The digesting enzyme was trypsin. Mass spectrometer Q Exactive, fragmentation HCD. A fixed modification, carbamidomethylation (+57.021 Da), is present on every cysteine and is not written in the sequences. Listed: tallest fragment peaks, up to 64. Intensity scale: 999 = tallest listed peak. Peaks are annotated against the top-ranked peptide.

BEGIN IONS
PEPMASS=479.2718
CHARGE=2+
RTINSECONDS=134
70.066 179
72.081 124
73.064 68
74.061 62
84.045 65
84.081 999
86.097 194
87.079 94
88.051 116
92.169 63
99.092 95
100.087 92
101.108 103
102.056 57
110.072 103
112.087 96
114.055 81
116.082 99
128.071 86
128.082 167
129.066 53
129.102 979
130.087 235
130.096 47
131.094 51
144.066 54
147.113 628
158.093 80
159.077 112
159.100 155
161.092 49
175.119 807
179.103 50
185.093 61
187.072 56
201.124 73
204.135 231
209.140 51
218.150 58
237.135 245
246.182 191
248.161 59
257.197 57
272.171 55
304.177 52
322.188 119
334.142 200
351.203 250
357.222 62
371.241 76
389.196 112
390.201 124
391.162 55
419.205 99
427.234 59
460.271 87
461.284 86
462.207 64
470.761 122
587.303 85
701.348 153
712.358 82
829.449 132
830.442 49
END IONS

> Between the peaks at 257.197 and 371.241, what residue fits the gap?
Measured gap 114.044 versus residue mass 114.043: a match to asparagine (N).

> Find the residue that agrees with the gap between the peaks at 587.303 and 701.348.
The two peaks differ by 114.045; this matches asparagine (N), residue mass 114.043.

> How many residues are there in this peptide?
Peptide length = 8 residues.

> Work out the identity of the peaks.
y1 at 147.11, y2 at 246.18, y5 at 587.30, y6 at 701.35, y7 at 829.45, b2 at 257.20, b3 at 371.24, b6 at 712.36, y1-H2O at 129.10, y1-NH3 at 130.09, a1 at 101.11, prec-NH3++ at 470.76, imm(P) at 70.07, imm(V) at 72.08, imm(E-H2O) at 84.05, imm(K-NH3) at 84.08, imm(E) at 102.06

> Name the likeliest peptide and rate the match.
1. KKNPDEVK (99%)

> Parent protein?
Parvalbumin alpha (Pvalb, P32848), residues 38 to 45.

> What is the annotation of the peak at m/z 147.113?
At m/z 147.113 the ion is y1, which denotes the last residue (K), charge 1+.

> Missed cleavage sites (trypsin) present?
The count is 2, after K1 and K2.